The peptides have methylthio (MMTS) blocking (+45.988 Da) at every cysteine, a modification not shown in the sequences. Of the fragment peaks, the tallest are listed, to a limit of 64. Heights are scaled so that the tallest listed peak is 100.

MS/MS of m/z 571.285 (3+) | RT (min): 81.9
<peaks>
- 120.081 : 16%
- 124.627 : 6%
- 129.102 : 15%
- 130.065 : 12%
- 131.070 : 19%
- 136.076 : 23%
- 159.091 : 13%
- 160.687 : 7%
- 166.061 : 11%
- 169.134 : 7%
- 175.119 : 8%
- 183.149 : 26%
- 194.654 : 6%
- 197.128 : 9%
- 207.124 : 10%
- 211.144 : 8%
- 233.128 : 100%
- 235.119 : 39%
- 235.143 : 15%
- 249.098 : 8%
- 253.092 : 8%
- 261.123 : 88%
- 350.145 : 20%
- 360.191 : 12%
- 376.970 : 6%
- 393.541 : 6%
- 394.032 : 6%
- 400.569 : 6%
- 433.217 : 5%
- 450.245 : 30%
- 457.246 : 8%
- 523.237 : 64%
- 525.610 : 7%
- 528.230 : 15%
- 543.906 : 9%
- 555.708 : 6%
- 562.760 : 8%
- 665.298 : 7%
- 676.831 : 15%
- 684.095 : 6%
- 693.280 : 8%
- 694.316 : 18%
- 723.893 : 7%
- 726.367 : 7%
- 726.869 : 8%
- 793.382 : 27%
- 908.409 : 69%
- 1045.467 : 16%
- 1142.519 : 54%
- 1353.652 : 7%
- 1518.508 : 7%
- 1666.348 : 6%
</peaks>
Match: PYVPLPHDVEDFGAR
Certainty: confident, 99%
Explained intensity: 77% | Cleavages seen: 10 of 14 | Residues the ladder does not order: P1-Y2, E10-D11, F12-A14
Assignments:
<peaks>
- 120.081 : 16% imm(F)
- 124.627 : 6% n/a
- 129.102 : 15% n/a
- 130.065 : 12% n/a
- 131.070 : 19% n/a
- 136.076 : 23% imm(Y)
- 159.091 : 13% n/a
- 160.687 : 7% n/a
- 166.061 : 11% n/a
- 169.134 : 7% VP-CO internal
- 175.119 : 8% y1+
- 183.149 : 26% PL-CO internal
- 194.654 : 6% n/a
- 197.128 : 9% VP internal
- 207.124 : 10% PH-CO internal
- 211.144 : 8% PL internal
- 233.128 : 100% a2+
- 235.119 : 39% PH internal
- 235.143 : 15% n/a
- 249.098 : 8% n/a
- 253.092 : 8% HD internal
- 261.123 : 88% b2+
- 350.145 : 20% PHD internal
- 360.191 : 12% b3+
- 376.970 : 6% n/a
- 393.541 : 6% n/a
- 394.032 : 6% n/a
- 400.569 : 6% n/a
- 433.217 : 5% y4-NH3+
- 450.245 : 30% y4+
- 457.246 : 8% b4+
- 523.237 : 64% y9++
- 525.610 : 7% n/a
- 528.230 : 15% n/a
- 543.906 : 9% n/a
- 555.708 : 6% n/a
- 562.760 : 8% y10-H2O++
- 665.298 : 7% n/a
- 676.831 : 15% y12++
- 684.095 : 6% n/a
- 693.280 : 8% PHDVED internal
- 694.316 : 18% y6+
- 723.893 : 7% n/a
- 726.367 : 7% y13++
- 726.869 : 8% y13++ isotope
- 793.382 : 27% y7+
- 908.409 : 69% y8+
- 1045.467 : 16% y9+
- 1142.519 : 54% y10+
- 1353.652 : 7% n/a
- 1518.508 : 7% n/a
- 1666.348 : 6% n/a
</peaks>

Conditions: Sample source (organism): Marchantia polymorpha. The sample was digested using trypsin. The measurements used Orbitrap Exploris 480 as the mass spectrometer and HCD for fragmentation.